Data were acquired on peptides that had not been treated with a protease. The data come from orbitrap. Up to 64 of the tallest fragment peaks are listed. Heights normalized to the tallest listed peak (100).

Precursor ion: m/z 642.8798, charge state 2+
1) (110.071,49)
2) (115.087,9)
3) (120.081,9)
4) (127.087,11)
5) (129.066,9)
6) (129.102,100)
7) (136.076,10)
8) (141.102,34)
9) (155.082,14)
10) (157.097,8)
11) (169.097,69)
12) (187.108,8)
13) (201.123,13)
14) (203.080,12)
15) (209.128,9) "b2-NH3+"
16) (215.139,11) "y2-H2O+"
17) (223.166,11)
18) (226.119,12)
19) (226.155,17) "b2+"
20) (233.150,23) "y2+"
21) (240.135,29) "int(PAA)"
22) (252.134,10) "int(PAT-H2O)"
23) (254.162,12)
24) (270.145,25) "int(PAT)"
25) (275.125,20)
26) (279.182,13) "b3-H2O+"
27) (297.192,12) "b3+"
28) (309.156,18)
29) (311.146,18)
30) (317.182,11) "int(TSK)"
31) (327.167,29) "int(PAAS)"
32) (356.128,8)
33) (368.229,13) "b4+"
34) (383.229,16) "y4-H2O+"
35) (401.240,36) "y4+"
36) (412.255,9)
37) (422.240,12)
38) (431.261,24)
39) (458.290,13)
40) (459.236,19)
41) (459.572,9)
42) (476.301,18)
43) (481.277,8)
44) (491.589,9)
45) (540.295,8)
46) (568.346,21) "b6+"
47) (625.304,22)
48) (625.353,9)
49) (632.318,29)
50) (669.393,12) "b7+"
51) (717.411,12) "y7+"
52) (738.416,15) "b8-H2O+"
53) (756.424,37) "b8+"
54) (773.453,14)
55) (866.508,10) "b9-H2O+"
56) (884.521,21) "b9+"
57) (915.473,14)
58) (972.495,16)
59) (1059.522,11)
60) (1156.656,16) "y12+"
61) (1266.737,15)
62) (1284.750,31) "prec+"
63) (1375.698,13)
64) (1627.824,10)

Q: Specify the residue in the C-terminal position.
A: Leucine or isoleucine, L/I.

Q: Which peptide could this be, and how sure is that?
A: KPAASITSKPATL
Confidence: 0.99